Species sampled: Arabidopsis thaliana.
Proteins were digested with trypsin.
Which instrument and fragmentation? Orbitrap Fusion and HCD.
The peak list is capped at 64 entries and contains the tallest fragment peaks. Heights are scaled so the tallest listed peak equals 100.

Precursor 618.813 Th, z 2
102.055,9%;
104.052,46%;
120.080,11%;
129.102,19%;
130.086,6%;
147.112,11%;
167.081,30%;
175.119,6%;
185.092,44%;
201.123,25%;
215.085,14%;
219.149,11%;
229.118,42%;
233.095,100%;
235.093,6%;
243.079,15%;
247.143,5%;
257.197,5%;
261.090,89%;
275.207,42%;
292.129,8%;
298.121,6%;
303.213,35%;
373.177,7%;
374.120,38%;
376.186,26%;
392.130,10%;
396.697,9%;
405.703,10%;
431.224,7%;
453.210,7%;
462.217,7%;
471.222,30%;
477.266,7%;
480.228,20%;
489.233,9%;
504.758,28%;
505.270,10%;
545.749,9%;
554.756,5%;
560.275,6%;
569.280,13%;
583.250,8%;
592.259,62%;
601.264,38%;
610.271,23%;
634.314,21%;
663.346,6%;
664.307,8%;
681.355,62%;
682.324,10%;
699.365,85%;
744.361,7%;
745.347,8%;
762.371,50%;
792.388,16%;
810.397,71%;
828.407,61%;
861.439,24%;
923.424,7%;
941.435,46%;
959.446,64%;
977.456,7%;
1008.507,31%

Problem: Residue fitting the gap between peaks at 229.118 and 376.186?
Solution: Observed 147.068, residue mass 147.068, matched to phenylalanine (F).

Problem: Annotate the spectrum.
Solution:
175.119: y1 +R
303.213: y2 +K
505.270: y4 +SD
634.314: y5 +E
762.371: y6 +Q
861.439: y7 +V
431.224: y7++
1008.507: y8 +F
504.758: y8++
569.280: y9++ +E
229.118: b2 +VE
376.186: b3 +F
744.361: y6-H2O
745.347: y6-NH3
373.177: y6-NH3++
560.275: y9-H2O++
201.123: a2
102.055: imm(E)
120.080: imm(F)

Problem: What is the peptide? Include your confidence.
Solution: VEFVQESDKR
Estimated probability: 99%